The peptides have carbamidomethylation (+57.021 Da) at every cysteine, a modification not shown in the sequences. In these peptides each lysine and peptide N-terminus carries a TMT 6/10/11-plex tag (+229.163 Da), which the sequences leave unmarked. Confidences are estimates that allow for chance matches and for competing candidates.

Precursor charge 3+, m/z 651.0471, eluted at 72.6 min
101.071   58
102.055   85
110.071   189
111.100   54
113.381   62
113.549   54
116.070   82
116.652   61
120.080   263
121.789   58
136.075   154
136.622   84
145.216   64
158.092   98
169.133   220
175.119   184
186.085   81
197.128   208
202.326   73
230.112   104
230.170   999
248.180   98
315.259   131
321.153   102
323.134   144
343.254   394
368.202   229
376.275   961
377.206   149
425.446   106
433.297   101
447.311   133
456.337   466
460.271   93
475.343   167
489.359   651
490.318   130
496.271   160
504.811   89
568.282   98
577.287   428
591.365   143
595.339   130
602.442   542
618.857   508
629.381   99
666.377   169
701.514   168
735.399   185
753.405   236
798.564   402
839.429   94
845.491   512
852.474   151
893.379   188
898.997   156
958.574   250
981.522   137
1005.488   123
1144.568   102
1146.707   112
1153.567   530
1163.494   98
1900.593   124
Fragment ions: y1 (376.28); y2 (489.36); y3 (602.44); y4 (701.51); y5 (798.56); b2 (496.27); b3 (595.34); b4 (666.38); b5 (753.41); b5^2+ (377.21); b6 (852.47); b7 (981.52); b9 (1153.57); b9^2+ (577.29); b5-H2O (735.40); b5-H2O^2+ (368.20); b9-H2O^2+ (568.28); int PV-CO (169.13); int PV (197.13); imm E (102.06); imm H (110.07); intact tag (230.17)
Rank 1: HEVASVEGDPVILK
Match probability: 0.99
Modified residues: only the fixed ones | Chemical formula: C82[13C]8H149N19[15N]2O26 | Calculated monoisotopic mass: 1950.1192 Da | Error: +0.2 ppm | Intensity explained: 53% | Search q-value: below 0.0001 | Protein: Nondiscriminating glutamyl-tRNA synthetase EARS2, mitochondrial (EARS2, A0ABI7ZNQ8) | Taxon: Felis catus | Precursor neutral mass: 1950.119 Da | Residues the ladder does not order: H1-E2, G8-D9

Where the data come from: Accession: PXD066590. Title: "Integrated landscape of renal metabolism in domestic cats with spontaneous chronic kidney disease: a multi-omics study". Sample species: Felis catus. Recorded for this sample: material: kidney cortex. Proteins were cut into peptides with trypsin. MS used: Orbitrap Fusion Lumos.